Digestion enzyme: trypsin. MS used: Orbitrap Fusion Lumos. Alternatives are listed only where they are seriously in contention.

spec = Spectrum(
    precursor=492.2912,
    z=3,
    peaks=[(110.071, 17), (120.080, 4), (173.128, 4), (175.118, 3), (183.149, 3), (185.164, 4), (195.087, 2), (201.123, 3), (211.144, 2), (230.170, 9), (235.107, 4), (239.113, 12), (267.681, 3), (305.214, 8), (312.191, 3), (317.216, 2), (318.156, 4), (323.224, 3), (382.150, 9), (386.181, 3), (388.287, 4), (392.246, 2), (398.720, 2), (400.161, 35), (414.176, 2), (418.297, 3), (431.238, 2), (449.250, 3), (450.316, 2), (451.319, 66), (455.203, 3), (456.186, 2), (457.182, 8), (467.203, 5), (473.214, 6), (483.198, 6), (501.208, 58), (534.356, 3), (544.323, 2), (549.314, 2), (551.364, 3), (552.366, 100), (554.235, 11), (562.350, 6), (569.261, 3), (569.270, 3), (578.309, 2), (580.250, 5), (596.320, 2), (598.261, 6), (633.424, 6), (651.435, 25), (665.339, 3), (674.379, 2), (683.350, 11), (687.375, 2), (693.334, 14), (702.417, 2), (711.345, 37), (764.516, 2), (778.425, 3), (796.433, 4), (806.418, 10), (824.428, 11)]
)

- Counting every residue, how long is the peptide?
  Peptide length = 10 residues.

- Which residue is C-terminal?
  Lysine (K)

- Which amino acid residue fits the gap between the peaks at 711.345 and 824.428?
  Difference 113.083, in line with leucine or isoleucine (L/I) (residue mass 113.084).

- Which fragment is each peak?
    451.319 y1+ +K(tmtpro)
  552.366 y2+ +T
  651.435 y3+ +V
  764.516 y4+ +I
  400.161 b3+ +DFH
  501.208 b4+ +T
  598.261 b5+ +P
  711.345 b6+ +I
  824.428 b7+ +I
  534.356 y2-H2O+
  267.681 y2-H2O++
  633.424 y3-H2O+
  317.216 y3-H2O++
  382.150 b3-H2O+
  483.198 b4-H2O+
  580.250 b5-H2O+
  693.334 b6-H2O+
  806.418 b7-H2O+
  235.107 a2+
  473.214 a4+
  683.350 a6+
  796.433 a7+
  173.128 int(VT-CO)
  183.149 int(PI-CO)
  201.123 int(VT)
  211.144 int(PI)
  239.113 int(HT)
  312.191 int(TPI)
  386.181 int(FHT)
  449.250 int(HTPI)
  110.071 imm H
  120.080 imm F
  305.214 intact tag

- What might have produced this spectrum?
  DFHTPIIVTK(tmtpro) [near certain, 99%]

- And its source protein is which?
  PDZ and LIM domain protein 2 (Pdlim2, Q8R1G6), residues 22 to 31.